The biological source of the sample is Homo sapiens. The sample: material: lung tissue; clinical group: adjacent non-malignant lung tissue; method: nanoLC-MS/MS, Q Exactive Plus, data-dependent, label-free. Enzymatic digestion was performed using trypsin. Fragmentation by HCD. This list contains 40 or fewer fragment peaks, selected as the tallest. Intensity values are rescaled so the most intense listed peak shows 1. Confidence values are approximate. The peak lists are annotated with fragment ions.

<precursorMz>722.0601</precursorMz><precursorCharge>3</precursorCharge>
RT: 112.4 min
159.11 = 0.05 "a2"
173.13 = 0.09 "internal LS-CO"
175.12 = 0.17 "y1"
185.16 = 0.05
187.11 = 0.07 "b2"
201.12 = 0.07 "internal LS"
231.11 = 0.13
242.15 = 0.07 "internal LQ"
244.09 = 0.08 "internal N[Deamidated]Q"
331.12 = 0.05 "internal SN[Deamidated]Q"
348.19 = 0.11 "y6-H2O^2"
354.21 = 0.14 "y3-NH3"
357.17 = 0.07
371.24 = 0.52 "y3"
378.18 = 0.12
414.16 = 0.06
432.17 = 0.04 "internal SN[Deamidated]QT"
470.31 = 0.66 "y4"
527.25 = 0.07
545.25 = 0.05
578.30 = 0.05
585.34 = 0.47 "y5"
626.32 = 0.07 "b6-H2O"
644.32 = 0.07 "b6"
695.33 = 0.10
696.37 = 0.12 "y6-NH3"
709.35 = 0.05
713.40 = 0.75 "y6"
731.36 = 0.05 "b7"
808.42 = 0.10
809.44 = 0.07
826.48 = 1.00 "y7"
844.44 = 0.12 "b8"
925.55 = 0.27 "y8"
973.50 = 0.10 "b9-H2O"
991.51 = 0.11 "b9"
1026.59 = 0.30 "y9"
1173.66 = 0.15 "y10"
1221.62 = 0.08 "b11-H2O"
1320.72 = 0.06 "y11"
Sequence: VSN[Deamidated]QTLSLFFTVLQDVPVR
How sure: 0.55
Other contenders: VSNQ[Deamidated]TLSLFFTVLQDVPVR, probability 0.40
Observed mass: 2163.158 Da